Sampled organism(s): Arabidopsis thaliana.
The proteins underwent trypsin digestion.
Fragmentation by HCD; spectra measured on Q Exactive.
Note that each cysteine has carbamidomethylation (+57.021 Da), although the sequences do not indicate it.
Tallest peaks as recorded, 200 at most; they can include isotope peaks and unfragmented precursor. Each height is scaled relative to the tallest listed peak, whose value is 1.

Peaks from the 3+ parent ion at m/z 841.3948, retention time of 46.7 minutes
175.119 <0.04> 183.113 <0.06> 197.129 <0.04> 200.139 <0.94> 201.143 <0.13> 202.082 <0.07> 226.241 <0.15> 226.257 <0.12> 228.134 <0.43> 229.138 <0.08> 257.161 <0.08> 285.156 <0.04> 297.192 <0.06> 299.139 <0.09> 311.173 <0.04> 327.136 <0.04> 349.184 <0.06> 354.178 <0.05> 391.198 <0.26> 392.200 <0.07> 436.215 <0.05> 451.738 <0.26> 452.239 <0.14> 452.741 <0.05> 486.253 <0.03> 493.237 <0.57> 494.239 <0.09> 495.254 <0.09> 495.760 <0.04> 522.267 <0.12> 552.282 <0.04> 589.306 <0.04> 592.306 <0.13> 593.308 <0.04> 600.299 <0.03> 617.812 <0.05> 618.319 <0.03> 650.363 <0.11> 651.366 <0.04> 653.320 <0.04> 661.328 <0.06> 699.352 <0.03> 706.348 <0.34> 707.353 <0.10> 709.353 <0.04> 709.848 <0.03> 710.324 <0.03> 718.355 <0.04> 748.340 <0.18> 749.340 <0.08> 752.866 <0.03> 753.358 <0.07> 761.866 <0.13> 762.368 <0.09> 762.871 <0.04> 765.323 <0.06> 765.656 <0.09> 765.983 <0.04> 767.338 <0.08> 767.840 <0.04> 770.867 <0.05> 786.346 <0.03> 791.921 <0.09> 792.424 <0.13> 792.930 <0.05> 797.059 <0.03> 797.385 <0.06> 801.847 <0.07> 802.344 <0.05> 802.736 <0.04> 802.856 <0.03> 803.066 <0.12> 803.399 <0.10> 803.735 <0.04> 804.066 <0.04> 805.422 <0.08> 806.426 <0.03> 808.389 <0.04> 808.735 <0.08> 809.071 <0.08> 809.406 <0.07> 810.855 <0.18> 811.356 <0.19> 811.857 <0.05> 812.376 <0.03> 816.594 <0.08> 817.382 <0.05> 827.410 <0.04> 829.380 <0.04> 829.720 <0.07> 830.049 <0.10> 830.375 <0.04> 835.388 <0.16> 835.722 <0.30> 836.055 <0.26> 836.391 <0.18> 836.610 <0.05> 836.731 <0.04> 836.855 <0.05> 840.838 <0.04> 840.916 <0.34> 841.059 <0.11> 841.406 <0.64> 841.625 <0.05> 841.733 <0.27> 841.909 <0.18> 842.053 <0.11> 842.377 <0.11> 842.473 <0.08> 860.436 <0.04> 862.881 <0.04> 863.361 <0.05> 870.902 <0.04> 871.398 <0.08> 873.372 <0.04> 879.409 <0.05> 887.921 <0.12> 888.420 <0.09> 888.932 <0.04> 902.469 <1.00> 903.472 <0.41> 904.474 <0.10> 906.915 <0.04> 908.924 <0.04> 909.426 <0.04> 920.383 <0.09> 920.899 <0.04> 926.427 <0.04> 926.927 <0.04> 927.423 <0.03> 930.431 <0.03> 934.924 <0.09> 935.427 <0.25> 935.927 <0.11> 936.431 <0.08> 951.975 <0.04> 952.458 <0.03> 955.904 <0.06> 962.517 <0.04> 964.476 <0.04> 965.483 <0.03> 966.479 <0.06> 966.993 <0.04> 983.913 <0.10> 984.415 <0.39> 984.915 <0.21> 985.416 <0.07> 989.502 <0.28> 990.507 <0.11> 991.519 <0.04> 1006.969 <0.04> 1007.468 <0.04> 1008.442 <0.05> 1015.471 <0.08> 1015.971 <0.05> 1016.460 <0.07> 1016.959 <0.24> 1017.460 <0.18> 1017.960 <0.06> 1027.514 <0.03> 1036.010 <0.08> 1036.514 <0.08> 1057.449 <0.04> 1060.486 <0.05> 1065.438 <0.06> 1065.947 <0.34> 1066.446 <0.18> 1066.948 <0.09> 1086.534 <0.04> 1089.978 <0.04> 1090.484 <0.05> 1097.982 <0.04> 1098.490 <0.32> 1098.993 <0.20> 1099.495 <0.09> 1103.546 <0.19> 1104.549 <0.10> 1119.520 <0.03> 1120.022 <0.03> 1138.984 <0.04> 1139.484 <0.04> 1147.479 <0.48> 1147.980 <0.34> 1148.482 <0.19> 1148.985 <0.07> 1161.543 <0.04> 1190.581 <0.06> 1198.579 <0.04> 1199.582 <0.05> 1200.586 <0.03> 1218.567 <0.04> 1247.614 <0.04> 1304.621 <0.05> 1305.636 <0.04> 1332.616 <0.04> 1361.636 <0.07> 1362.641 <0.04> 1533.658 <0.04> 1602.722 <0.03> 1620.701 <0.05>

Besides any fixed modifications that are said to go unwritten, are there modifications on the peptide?
Yes: phosphorylation on S5.

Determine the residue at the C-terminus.
Arginine [R].

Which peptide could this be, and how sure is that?
GGGIS(+79.97)PAKPTNTGGGSNSPVNVGSSSR
Probability: 99%

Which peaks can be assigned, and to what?
175.12 -> y1+, 349.18 -> y3+, 436.22 -> y4+, 493.24 -> y5+, 592.31 -> y6+, 706.35 -> y7+, 805.42 -> y8+, 902.47 -> y9+, 451.74 -> y9++, 989.50 -> y10+, 495.25 -> y10++, 1103.55 -> y11+, 1190.58 -> y12+, 1304.62 -> y14+, 1361.64 -> y15+, 887.92 -> y19++, 951.98 -> y20++, 1036.01 -> y22++, 1119.52 -> y23++, 285.16 -> b4+, 748.34 -> b8+, 1060.49 -> b11+, 710.32 -> b16++, 1533.66 -> b17+, 767.34 -> b17++, 1620.70 -> b18+, 810.86 -> b18++, 1015.47 -> b22++, 486.25 -> y10-H2O++, 879.41 -> y19-NH3++, 354.18 -> b5-H3PO4+, 522.27 -> b7-H3PO4+, 650.36 -> b8-H3PO4+, 589.31 -> b14-H3PO4++, 617.81 -> b15-H3PO4++, 661.33 -> b16-H3PO4++, 718.36 -> b17-H3PO4++, 761.87 -> b18-H3PO4++, 801.85 -> b18-H2O++, 966.48 -> b22-H3PO4++, 257.16 -> a4+, 808.74 -> precursor-H3PO4+++, 835.39 -> precursor-H2O+++, 835.72 -> precursor-NH3+++, 197.13 -> int(PV), 200.14 -> int(AK), 202.08 -> int(SN), 228.13 -> int(GGI), 297.19 -> int(PAK), 311.17 -> int(PVN), 201.14 -> int(AK) iso1, 229.14 -> int(GGI) iso1, 452.24 -> y9++ iso1, 452.74 -> y9++ iso2, 494.24 -> y5+ iso1, 495.76 -> y10++ iso1, 593.31 -> y6+ iso1, 618.32 -> b15-H3PO4++ iso1, 651.37 -> b8-H3PO4+ iso1, 707.35 -> y7+ iso1, 749.34 -> b8+ iso1, 762.37 -> b18-H3PO4++ iso1, 762.87 -> b18-H3PO4++ iso2, 767.84 -> b17++ iso1, 802.34 -> b18-H2O++ iso1, 806.43 -> y8+ iso1, 809.07 -> precursor-H3PO4+++ iso1, 809.41 -> precursor-H3PO4+++ iso2, 811.36 -> b18++ iso1, 811.86 -> b18++ iso2, 836.06 -> precursor-NH3+++ iso1, 836.39 -> precursor-NH3+++ iso2, 836.73 -> precursor-NH3+++ iso3, 888.42 -> y19++ iso1, 903.47 -> y9+ iso1, 904.47 -> y9+ iso2, 990.51 -> y10+ iso1, 991.52 -> y10+ iso2, 1015.97 -> b22++ iso1, 1036.51 -> y22++ iso1, 1104.55 -> y11+ iso1, 1120.02 -> y23++ iso1, 1362.64 -> y15+ iso1

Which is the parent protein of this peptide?
TPR repeat-containing thioredoxin TTL1 (TTL1, Q9MAH1), residues 179 to 205; it is shared, with other genes numbering 3.